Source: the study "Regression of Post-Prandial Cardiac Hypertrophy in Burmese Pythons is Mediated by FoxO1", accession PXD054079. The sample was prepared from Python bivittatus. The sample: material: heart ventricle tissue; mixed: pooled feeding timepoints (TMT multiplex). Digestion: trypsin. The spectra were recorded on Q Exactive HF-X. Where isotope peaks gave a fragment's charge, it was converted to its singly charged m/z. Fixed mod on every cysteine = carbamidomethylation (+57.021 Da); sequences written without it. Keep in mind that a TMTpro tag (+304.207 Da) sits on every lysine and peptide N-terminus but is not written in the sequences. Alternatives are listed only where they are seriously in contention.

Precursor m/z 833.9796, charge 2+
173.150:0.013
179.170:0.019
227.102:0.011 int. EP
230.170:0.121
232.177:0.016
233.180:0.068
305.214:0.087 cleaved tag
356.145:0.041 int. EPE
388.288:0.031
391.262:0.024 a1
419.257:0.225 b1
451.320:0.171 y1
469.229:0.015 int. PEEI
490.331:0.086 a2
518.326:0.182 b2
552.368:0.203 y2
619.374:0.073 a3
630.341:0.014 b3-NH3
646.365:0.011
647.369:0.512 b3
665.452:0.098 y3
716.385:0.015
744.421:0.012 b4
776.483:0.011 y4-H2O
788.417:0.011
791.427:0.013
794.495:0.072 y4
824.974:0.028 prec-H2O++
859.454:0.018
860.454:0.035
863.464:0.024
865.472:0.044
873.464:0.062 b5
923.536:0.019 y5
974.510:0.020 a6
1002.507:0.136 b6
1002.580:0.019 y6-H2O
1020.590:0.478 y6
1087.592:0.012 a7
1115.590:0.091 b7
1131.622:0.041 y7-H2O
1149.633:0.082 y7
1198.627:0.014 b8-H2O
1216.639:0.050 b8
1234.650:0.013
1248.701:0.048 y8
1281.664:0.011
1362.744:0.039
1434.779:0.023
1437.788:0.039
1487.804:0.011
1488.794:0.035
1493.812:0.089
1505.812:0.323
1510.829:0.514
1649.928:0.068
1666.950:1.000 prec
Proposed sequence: NVEPEEITK
Estimated confidence: confident, 99%
Chemical formula: C61[13C]14H125N13[15N]4O24
Theoretical neutral mass: 1665.9434 Da
Precursor mass error: +0.7 ppm
Share of listed intensity explained: 71%
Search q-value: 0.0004
From protein: Collagen alpha-3(VI) chain isoform X1 (COL6A3, A0A9F5IM57)